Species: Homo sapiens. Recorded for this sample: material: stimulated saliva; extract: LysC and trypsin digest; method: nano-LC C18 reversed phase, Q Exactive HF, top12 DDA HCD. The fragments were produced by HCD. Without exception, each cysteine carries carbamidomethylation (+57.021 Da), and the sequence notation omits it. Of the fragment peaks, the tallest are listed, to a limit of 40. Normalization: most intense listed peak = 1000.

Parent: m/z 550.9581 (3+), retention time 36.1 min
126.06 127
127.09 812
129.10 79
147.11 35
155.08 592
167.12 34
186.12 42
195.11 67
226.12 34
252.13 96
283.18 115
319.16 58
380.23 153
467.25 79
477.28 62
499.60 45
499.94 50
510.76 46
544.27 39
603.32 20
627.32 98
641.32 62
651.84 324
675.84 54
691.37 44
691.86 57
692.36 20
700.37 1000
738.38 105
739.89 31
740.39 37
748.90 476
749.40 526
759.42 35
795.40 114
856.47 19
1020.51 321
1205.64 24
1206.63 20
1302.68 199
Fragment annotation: 147.11 [y1] | 319.16 [y3] | 544.27 [y5] | 641.32 [y6] | 738.38 [y7] | 795.40 [y8] | 1020.51 [y10] | 510.76 [y10^2] | 603.32 [y12^2] | 1302.68 [y13] | 651.84 [y13^2] | 700.37 [y14^2] | 467.25 [y14^3] | 748.90 [y15^2] | 499.60 [y15^3] | 155.08 [b2] | 252.13 [b3] | 856.47 [b9] | 129.10 [y1-H2O] | 691.37 [y14-H2O^2] | 691.86 [y14-NH3^2] | 739.89 [y15-H2O^2] | 740.39 [y15-NH3^2] | 127.09 [a2] | 167.12 [internal-PP-CO] | 186.12 [internal-GK] | 195.11 [internal-PP] | 226.12 [internal-PQ] | 283.18 [internal-PGK] | 380.23 [internal-PPGK] | 477.28 [internal-PPPGK] | 499.94 [y15^3 M+1] | 749.40 [y15^2 M+1]
Candidate sequences:
* GPPPPGKPQGPPPQGDK	99%
Mods: none
Elemental formula: C74H115N21O22
Theoretical neutral mass: 1649.8526 Da
Share of listed intensity explained: 94%
Backbone bonds with an ion: 11 of 16
Measured neutral mass: 1649.852 Da